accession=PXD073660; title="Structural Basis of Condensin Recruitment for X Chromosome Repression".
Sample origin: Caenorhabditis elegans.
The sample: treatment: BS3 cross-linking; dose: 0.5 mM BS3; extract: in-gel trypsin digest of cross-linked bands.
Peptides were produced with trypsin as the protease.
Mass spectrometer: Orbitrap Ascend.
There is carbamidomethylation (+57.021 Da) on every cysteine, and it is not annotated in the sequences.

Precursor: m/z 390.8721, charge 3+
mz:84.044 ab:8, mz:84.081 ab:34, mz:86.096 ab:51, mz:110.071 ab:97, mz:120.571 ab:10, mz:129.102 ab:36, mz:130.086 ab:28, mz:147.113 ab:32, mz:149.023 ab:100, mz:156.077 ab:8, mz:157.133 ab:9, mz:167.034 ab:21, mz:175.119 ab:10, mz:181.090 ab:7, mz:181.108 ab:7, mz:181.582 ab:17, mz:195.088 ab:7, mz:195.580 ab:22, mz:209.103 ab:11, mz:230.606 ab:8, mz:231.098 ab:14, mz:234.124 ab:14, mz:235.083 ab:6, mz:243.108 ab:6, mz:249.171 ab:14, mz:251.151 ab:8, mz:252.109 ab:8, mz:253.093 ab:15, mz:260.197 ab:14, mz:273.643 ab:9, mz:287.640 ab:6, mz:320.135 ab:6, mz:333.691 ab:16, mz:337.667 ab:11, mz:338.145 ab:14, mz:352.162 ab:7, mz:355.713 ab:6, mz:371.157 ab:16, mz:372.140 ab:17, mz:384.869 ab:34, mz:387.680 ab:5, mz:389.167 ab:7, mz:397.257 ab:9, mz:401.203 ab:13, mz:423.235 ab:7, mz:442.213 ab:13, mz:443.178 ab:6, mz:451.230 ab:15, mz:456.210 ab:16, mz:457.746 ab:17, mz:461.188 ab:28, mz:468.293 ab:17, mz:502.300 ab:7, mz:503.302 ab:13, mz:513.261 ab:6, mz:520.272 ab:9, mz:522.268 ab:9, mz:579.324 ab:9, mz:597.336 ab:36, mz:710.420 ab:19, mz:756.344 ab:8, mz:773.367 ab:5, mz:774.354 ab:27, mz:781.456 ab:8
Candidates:
1. HN[Deamidated]HALEAHLK [90%]
Chemical formula: C51H79N17O15
Calculated mass: 1169.5942 Da
Mass error: +0.3 ppm
Explained intensity: 63%
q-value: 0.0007
Protein: Chromosome condensation protein dpy-27 (dpy-27, P48996)
Observed mass: 1169.594 Da
Order taken from the database: H1-N2
Fragment annotation:
- 84.04: imm. E-H2O
- 84.08: imm. K-NH3
- 86.10: imm. L/I
- 110.07: imm. H
- 129.10: y1-H2O+
- 130.09: y1-NH3+
- 147.11: y1+
- 181.11: internal-HA-CO
- 195.58: b3++
- 209.10: internal-HA
- 231.10: b4++
- 235.08: b2-H2O+
- 251.15: internal-HL
- 253.09: b2+
- 260.20: y2+
- 287.64: b5++
- 320.14: internal-EAH-H2O
- 338.15: internal-EAH
- 352.16: b6++
- 355.71: y6++
- 372.14: b3-H2O+
- 384.87: precursor-H2O+++
- 387.68: b7++
- 397.26: y3+
- 443.18: b4-H2O+
- 451.23: internal-HALE
- 456.21: b8++
- 461.19: b4+
- 468.29: y4+
- 579.32: y5-H2O+
- 597.34: y5+
- 710.42: y6+
- 756.34: b7-H2O+
- 774.35: b7+
- 781.46: y7+